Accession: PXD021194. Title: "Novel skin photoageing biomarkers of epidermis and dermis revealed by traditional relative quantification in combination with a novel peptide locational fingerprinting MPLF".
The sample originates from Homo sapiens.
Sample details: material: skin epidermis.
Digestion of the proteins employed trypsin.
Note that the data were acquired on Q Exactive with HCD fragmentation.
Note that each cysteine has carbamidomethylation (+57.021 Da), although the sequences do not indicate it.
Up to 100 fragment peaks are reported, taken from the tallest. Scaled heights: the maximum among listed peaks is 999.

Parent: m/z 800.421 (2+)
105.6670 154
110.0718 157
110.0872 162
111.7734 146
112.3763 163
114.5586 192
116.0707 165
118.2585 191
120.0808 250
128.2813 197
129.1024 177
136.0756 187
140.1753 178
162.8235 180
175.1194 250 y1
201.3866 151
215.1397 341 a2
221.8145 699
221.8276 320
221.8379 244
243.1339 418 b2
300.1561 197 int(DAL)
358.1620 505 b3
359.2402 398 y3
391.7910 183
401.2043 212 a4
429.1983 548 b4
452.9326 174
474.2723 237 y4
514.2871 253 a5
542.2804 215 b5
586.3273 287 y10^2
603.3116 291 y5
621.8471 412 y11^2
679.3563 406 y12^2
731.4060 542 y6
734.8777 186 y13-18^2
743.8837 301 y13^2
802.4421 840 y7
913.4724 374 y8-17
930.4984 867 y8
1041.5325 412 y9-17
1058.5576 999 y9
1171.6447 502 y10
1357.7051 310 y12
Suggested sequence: LEDALQQAKEDLAR 0.99
Modified residues: none
Bonds covered: 12 of 13
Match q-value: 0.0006
Protein: Keratin, type II cytoskeletal 1 (KRT1, P04264)
Protein positions: 447-460
Protein's organism: Homo sapiens